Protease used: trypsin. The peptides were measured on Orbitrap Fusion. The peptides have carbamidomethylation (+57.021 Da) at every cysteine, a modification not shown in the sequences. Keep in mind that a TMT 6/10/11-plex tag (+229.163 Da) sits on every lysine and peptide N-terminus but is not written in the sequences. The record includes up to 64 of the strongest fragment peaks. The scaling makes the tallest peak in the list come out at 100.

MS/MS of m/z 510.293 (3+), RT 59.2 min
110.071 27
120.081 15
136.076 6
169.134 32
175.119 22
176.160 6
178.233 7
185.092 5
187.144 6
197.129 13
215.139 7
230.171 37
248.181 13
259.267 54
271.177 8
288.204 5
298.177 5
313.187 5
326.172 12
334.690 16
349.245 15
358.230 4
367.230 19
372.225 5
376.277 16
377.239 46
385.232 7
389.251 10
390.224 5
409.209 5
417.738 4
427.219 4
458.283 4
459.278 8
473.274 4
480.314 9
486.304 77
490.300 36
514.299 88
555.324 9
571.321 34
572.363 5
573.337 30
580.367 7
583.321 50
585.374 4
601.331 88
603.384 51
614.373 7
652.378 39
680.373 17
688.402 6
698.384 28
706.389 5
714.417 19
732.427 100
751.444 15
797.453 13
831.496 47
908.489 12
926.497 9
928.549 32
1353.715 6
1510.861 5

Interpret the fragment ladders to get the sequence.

A neutral mass of 1527.857 Da follows from the precursor at m/z 510.293 with charge 3+.

From the C-terminus, the y series, with water plus one proton (19.018) as its origin:
y1 175.119: +156.101 = R
y2 288.204: +113.085 = L/I
y3 389.251: +101.047 = T
y4 490.300: +101.049 = T
y5 603.384: +113.084 = L/I
y6 732.427: +129.043 = E
y7 831.496: +99.069 = V
y8 928.549: +97.053 = P
Step from the last y ion to MH+: 600.32 = an unresolved gap

b series, N-terminal end first, starting from the mass of a proton (1.007):
b1 377.239: +376.232 = F with the terminal +229.16
b2 514.299: +137.060 = H
b3 601.331: +87.032 = S
b4 698.384: +97.053 = P
b5 797.453: +99.069 = V
b6 926.497: +129.044 = E

matched_peptide = FHSPVELTTIR; calculated_mass = 1527.861 Da. Caveat: nothing in these steps tells L from I.

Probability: 0.99
Interpreted peaks: 110.071 -> H immonium, 120.081 -> F immonium, 169.134 -> int PV-CO, 175.119 -> y1, 185.092 -> int SP, 187.144 -> int LT-CO, 197.129 -> int PV, 215.139 -> int LT, 230.171 -> intact tag, 271.177 -> y2-NH3, 288.204 -> y2, 326.172 -> int PVE, 349.245 -> a1, 372.225 -> y3-NH3, 377.239 -> b1, 389.251 -> y3, 390.224 -> b5-H2O++, 473.274 -> y4-NH3, 486.304 -> a2, 490.300 -> y4, 514.299 -> b2, 573.337 -> a3, 583.321 -> b3-H2O, 585.374 -> y5-H2O, 601.331 -> b3, 603.384 -> y5, 680.373 -> b4-H2O, 698.384 -> b4, 714.417 -> y6-H2O, 732.427 -> y6, 797.453 -> b5, 831.496 -> y7, 908.489 -> b6-H2O, 926.497 -> b6, 928.549 -> y8